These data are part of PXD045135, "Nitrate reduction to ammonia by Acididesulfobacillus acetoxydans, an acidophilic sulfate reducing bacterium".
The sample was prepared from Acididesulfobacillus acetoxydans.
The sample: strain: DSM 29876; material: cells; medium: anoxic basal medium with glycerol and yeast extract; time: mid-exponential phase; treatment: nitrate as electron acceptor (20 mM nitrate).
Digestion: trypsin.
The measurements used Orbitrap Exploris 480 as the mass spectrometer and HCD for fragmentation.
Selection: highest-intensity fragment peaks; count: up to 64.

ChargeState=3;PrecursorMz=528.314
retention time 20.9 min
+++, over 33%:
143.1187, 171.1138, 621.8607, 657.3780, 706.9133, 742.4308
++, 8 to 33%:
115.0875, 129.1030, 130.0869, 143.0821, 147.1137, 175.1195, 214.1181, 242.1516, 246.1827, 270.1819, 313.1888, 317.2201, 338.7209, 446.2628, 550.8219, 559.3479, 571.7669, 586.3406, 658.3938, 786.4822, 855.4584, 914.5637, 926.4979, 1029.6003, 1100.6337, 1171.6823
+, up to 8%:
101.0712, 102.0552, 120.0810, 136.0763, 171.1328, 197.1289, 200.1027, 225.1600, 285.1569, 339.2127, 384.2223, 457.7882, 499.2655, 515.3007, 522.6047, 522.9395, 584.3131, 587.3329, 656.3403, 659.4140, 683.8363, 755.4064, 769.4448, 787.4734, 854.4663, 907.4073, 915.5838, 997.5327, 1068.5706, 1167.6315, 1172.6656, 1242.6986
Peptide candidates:
1. VAVAAAADKQVLEAVK	99%
Monoisotopic mass: 1581.9090 Da
Intensity explained: 78%
Source protein: Phosphate acetyltransferase (DEACI_0827, A0A8S0WQP3)
Protein's organism: Acididesulfobacillus acetoxydans
Measured neutral mass: 1581.920 Da
Assigned peaks:
mz,ion
101.0712,imm. Q
102.0552,imm. E
115.0875,internal AA-CO
129.1030,y1-H2O
130.0869,y1-NH3
143.0821,internal AA
143.1187,a2
147.1137,y1
171.1138,b2
214.1181,internal AAA
242.1516,internal AVA
246.1827,y2
270.1819,b3
285.1569,internal AAAA
313.1888,internal AVAA
317.2201,y3
446.2628,y4
457.7882,y8++
515.3007,y9++
550.8219,y10++
559.3479,y5
586.3406,y11++
621.8607,y12++
657.3780,y13++
706.9133,y14++
742.4308,y15++
769.4448,y7-NH3
786.4822,y7
914.5637,y8
1029.6003,y9
1100.6337,y10
1171.6823,y11